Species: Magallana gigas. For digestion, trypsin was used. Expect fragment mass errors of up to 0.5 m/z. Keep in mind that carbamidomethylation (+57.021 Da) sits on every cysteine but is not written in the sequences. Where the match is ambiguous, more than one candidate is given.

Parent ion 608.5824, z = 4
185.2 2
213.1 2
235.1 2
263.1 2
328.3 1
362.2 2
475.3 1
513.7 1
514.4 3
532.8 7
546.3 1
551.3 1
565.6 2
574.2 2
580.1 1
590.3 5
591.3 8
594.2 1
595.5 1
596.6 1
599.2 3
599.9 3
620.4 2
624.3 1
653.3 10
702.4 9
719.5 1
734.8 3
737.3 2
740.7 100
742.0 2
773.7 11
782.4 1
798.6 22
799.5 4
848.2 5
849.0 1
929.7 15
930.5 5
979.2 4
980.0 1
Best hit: IVDFVYVPSHIEHILFEVFK
Estimated probability: 90%
Other candidates: none close
Modified residues: none; Molecular formula: C120H175N25O29; Calculated mass: 2430.2988 Da; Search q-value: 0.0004; Order not shown by the fragments: P8-K20
Peak assignments: 213.1 [b2]; 532.8 [y13^3]; 653.3 [y16^3]; 702.4 [y17^3]; 740.7 [y18^3]; 773.7 [y19^3]; 798.6 [y13^2]; 848.2 [y14^2]; 929.7 [y15^2]; 979.2 [y16^2]